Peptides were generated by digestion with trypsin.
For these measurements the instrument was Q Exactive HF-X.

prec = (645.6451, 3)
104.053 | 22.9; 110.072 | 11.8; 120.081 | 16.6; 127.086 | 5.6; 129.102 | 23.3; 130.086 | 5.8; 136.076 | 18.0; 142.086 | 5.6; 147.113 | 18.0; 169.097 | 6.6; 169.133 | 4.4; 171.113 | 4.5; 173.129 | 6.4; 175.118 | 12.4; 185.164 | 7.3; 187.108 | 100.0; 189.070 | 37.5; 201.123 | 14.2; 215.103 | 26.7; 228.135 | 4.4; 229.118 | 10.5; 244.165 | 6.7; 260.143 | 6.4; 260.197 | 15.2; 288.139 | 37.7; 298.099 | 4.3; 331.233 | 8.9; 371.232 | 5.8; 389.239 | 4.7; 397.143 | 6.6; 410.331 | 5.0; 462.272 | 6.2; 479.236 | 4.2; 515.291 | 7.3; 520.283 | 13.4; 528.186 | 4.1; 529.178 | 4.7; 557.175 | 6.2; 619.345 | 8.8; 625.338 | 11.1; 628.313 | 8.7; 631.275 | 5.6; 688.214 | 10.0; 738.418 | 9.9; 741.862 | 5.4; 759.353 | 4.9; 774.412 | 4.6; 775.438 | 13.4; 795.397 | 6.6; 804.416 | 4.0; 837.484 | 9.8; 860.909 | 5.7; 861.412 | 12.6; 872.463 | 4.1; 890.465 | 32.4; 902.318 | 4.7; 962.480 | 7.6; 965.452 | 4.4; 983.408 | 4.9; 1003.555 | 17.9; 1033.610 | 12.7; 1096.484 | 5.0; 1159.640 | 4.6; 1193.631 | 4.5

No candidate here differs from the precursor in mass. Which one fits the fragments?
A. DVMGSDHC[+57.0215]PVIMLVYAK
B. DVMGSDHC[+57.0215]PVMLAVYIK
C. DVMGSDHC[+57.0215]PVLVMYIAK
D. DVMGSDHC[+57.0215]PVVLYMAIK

DVMGSDHC[+57.0215]PVVLYMAIK, listed as D. Matched b and y ions per candidate: 8 for A, 9 for B, 10 for C and 13 for D.

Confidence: near certain, 99%
Annotated peaks: imm M (104.053); imm H (110.072); y1-H2O (129.102); y1-NH3 (130.086); imm Y (136.076); y1 (147.113); a2 (187.108); int. MG (189.070); b2 (215.103); y2 (260.197); int. VMG (288.139); int. HC[+57.0215] (298.099); y3 (331.233); int. GSDH (397.143); y4 (462.272); y5 (625.338); y6 (738.418); y14++ (795.397); y7 (837.484); y15++ (860.909); b8 (902.318); y9 (1033.610); y10 (1193.631)